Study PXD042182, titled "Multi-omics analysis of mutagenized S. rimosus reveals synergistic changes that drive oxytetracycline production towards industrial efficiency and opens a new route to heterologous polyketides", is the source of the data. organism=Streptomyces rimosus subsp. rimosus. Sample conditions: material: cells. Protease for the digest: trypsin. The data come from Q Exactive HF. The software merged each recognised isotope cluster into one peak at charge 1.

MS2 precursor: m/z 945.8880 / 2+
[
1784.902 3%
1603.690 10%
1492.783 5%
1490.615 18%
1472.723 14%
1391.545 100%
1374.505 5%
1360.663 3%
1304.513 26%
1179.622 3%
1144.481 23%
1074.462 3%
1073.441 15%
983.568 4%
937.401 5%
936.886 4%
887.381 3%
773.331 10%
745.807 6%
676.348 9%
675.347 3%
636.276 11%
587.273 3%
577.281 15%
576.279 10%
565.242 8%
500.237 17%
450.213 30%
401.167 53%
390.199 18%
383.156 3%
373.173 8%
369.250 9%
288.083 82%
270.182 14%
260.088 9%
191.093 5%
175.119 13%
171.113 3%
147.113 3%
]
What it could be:
#1 [Carbamidomethyl]-DDLVSC[Carbamidomethyl]AEGNHADSGMR (confidence 65%)
#2 DD[Carbamidomethyl]LVSC[Carbamidomethyl]AEGNHADSGMR (confidence 5%)
#3 none of these (confidence 30%)
The fragments leave the site open.
Labelled peaks (first sequence):
mz,ion
175.119,y1
260.088,a2
288.083,b2
373.173,a3
383.156,b3-H2O
401.167,b3
450.213,y4
500.237,b4
565.242,y5
587.273,b5
636.276,y6
745.807,y14^2
773.331,y7
887.381,y8
936.886,precursor-H2O^2
1073.441,y10
1144.481,y11
1304.513,y12
1391.545,y13
1490.615,y14
1603.690,y15